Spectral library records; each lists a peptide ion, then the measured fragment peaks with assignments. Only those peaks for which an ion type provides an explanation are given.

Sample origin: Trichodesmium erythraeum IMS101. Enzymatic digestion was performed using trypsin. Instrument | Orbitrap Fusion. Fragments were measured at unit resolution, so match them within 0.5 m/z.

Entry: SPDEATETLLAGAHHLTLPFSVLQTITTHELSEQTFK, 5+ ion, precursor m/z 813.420
```text
157.1, 904 "a2"
185.1, 559 "b2"
294.2, 431 "y2"
300.1, 604 "b3"
395.2, 430 "y3"
429.2, 574 "b4"
500.2, 507 "b5"
559.8, 382 "y9++"
652.3, 354 "y5"
712.3, 612 "b7-H2O"
730.3, 583 "b7 or b21+++"
739.4, 787 "y6"
740.4, 374 "y6 iso1"
765.8, 378 "b15++"
831.3, 605 "b8"
852.4, 717 "y7"
929.4, 522 "b18++"
938.5, 396 "y16++"
944.3, 389 "b9"
981.4, 929 "y8"
1104.0, 392 "y19++"
1118.5, 761 "y9"
1119.5, 452 "y9 iso1"
1219.5, 759 "y10"
1320.6, 999 "y11"
1321.6, 854 "y11 iso1"
```
Probability: 0.99

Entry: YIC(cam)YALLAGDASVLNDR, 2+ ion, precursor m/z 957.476
```text
157.1, 99 "y1-H2O"
175.1, 240 "y1"
249.1, 148 "a2"
272.1, 128 "y2-H2O"
277.2, 149 "b2"
290.1, 252 "y2"
404.2, 94 "y3"
437.1, 317 "b3"
438.2, 70 "b3 iso1"
500.2, 100 "y4-NH3 or y10-H2O++"
517.3, 285 "y4"
572.2, 90 "a4"
600.3, 95 "b4"
671.2, 128 "b5"
703.3, 198 "y6"
739.3, 103 "y14++"
774.4, 555 "y7"
775.4, 321 "y7 iso1"
784.2, 126 "b6"
889.4, 144 "y8"
946.5, 874 "y9"
947.5, 318 "y9 iso1"
999.4, 148 "y10-H2O"
1017.5, 999 "y10"
1018.4, 542 "y10 iso1"
1130.4, 413 "y11"
1131.5, 336 "y11 iso1"
1243.6, 197 "y12"
1244.6, 128 "y12 iso1"
1314.6, 215 "y13"
1315.6, 69 "y13 iso1"
1477.7, 109 "y14"
1478.6, 90 "y14 iso1"
```
Probability: 0.99